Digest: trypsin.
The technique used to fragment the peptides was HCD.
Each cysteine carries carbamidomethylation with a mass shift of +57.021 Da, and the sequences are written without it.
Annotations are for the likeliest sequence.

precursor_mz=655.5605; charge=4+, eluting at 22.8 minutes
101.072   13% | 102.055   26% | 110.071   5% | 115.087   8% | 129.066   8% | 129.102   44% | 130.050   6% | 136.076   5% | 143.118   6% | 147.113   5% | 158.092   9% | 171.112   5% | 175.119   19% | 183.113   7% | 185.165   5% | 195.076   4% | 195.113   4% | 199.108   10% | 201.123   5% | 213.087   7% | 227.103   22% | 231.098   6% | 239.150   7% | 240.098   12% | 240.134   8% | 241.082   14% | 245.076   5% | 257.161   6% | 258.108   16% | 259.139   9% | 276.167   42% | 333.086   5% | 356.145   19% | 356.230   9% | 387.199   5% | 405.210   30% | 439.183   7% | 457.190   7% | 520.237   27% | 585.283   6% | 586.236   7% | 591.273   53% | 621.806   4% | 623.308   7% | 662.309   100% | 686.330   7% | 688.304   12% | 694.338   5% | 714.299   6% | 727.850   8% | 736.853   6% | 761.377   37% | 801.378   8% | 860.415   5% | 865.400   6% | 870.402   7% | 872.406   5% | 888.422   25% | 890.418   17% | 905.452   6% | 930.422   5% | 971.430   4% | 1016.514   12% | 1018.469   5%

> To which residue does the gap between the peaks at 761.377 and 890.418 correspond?
With a residue mass of 129.043, glutamate (E) matches the gap of 129.041.

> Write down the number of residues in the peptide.
Residue count: 23.

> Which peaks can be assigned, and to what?
175.119 [y1+ +R], 276.167 [y2+ +T], 405.210 [y3+ +E], 520.237 [y4+ +D], 591.273 [y5+ +A], 662.309 [y6+ +A], 761.377 [y7+ +V], 890.418 [y8+ +E], 1018.469 [y9+ +Q], 257.161 [b2+ +KQ], 356.230 [b3+ +V], 688.304 [b6+ +CGD], 888.422 [b8+ +SI], 1016.514 [b9+ +K], 621.806 [b11++ +PE], 686.330 [b12++ +E], 736.853 [b13++ +T], 801.378 [b14++ +E], 865.400 [b15++ +Q], 158.092 [y1-NH3+], 259.139 [y2-NH3+], 387.199 [y3-H2O+], 872.406 [y8-H2O+], 239.150 [b2-H2O+], 240.134 [b2-NH3+], 870.402 [b8-H2O+], 727.850 [b13-H2O++], 143.118 [internal-VA-CO], 171.112 [internal-VA], 183.113 [internal-SI-H2O], 199.108 [internal-PE-CO], 201.123 [internal-SI], 213.087 [internal-ET-H2O], 227.103 [internal-PE], 231.098 [internal-ET], 240.098 [internal-EQ-H2O], 245.076 [internal-DE], 258.108 [internal-EQ], 333.086 [internal-CGD], 356.145 [internal-PEE], 457.190 [internal-PEET], 586.236 [internal-PEETE], 101.072 [imm Q], 102.055 [imm E]

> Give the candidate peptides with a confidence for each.
KQVCGDSIKPEETEQEVAADETR
Match confidence: 99%
Lower-ranked matches: none close

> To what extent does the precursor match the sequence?
With a calculated m/z of 655.5605, the error comes to 0.0 ppm.